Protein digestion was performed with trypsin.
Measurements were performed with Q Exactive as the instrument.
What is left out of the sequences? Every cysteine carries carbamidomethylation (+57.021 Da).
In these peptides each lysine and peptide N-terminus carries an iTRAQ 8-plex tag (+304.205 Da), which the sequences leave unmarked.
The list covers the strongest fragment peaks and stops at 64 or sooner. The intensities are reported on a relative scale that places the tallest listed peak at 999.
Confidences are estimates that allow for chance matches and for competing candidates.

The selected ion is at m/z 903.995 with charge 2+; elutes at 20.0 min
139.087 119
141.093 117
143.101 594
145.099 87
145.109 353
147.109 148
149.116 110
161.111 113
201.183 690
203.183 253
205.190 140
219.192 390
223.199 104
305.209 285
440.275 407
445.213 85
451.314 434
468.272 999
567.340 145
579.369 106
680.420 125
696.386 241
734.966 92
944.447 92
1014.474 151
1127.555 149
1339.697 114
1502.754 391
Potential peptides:
#1 YVECSALTQK (99%)
Molecular formula: C65[13C]14H131N19[15N]2O24S
Cleavages seen: 7 of 9
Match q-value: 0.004
Protein's organism: Ctenopharyngodon idella
Order not shown by the fragments: C4-A6
Peak identities: 305.209 is cleaved tag, 440.275 is a1, 451.314 is y1, 468.272 is b1, 567.340 is b2, 579.369 is y2, 680.420 is y3, 696.386 is b3, 1014.474 is b6, 1127.555 is b7, 1339.697 is y9